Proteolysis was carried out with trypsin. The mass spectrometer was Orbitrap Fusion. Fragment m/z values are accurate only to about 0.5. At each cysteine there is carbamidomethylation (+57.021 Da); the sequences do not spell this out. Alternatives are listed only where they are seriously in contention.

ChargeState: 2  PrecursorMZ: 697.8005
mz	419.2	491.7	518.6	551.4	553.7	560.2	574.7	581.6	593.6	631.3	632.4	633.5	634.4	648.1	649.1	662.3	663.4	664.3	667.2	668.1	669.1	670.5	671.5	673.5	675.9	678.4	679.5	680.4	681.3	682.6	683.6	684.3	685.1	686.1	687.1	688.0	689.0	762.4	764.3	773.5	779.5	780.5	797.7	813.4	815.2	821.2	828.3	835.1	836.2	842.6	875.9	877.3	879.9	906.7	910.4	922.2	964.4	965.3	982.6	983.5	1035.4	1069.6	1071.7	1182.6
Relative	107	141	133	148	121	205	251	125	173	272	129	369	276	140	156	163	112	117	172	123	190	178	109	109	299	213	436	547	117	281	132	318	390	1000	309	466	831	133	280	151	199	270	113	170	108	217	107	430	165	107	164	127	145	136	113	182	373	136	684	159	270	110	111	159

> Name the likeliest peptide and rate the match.
DMLAEAMDVDER
Confidence in the match: 0.99
Competing matches: none in contention

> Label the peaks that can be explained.
689.0 (parent-H2O^2+) | 964.4 (y8) | 633.5 (y5) | 764.3 (y6) | 631.3 (b6) | 1035.4 (y9) | 574.7 (y10^2+) | 560.2 (b5) | 965.3 (y8 isotope) | 762.4 (b7) | 632.4 (b6 isotope) | 877.3 (b8) | 419.2 (y3)

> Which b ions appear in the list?
b5, b6, b7 and b8.